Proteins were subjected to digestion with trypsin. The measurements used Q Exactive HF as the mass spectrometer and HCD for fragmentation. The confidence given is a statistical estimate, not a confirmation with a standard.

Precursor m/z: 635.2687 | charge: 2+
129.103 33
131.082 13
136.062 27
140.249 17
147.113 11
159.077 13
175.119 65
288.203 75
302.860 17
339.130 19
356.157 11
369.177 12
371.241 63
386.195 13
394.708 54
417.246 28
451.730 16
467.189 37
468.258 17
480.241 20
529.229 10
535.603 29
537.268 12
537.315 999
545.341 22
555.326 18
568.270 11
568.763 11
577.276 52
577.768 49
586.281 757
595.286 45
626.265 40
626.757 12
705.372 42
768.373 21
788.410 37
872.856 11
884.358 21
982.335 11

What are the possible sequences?
[Gln->pyro-Glu]-QTGNT[Phospho]C[Carbamidomethyl]KELR (99%)

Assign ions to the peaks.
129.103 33 none
131.082 13 TG-CO internal
136.062 27 none
140.249 17 none
147.113 11 none
159.077 13 TG internal
175.119 65 y1
288.203 75 y2
302.860 17 none
339.130 19 none
356.157 11 none
369.177 12 none
371.241 63 none
386.195 13 none
394.708 54 y6-H3PO4++
417.246 28 y3
451.730 16 y7-H3PO4++
467.189 37 b5-H3PO4
468.258 17 none
480.241 20 y8-H3PO4++
529.229 10 y8++
535.603 29 none
537.268 12 none
537.315 999 none
545.341 22 y4
555.326 18 none
568.270 11 none
568.763 11 none
577.276 52 none
577.768 49 none
586.281 757 parent-H3PO4++
595.286 45 none
626.265 40 parent-H2O++
626.757 12 parent-NH3++
705.372 42 y5
768.373 21 none
788.410 37 y6-H3PO4
872.856 11 none
884.358 21 b8-H3PO4
982.335 11 b8

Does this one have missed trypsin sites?
Missed after K7; count 1.

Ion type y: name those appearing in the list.
y1, y2, y3, y4, y5 and y8.

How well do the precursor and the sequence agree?
That is an error of +0.6 ppm, since the calculated m/z is 635.2683.

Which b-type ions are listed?
b8.